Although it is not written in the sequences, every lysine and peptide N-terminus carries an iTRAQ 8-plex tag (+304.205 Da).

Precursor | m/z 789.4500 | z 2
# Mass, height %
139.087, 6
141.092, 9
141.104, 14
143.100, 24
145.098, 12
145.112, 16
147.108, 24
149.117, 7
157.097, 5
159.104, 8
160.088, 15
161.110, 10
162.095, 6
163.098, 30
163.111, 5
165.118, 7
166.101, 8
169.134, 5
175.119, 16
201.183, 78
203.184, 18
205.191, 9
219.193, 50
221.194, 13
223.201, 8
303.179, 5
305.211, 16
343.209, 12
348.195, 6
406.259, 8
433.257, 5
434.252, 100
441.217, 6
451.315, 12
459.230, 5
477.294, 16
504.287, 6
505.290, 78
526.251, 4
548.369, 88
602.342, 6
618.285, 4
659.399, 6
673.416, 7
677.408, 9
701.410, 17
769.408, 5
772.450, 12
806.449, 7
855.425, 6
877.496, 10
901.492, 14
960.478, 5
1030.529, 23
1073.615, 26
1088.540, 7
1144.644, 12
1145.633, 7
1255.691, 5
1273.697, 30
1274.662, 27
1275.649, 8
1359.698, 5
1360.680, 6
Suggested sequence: EAPVAEEPK
Est. probability: 99%
Matched intensity: 46%
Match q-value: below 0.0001
Protein match: Myristoylated alanine-rich C-kinase substrate (A0A3Q1FGA3)
Protein positions: 222-230
Taxon: Acanthochromis polyacanthus
Precursor neutral mass: 1576.885 Da
Assignments:
| m/z | ion |
|---|---|
| 305.211 | tag ion |
| 406.259 | a1 |
| 434.252 | b1 |
| 451.315 | y1 |
| 477.294 | a2 |
| 505.290 | b2 |
| 526.251 | int. PVAEE |
| 548.369 | y2 |
| 602.342 | b3 |
| 659.399 | y3-H2O |
| 673.416 | a4 |
| 677.408 | y3 |
| 701.410 | b4 |
| 772.450 | b5 |
| 806.449 | y4 |
| 877.496 | y5 |
| 901.492 | b6 |
| 1030.529 | b7 |
| 1073.615 | y7 |
| 1144.644 | y8 |

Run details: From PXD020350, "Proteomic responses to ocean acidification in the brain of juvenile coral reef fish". The sample originates from Acanthochromis polyacanthus. Sample conditions: material: whole brain; time: juvenile, 5 weeks old; extract: protein, tryptic peptides, SCX fractionated; mixed channels: control and elevated CO2 (short-term, long-term, inter-generational) for sensitive and tolerant parental phenotypes. The proteins underwent trypsin digestion. Spectra from Q Exactive HF.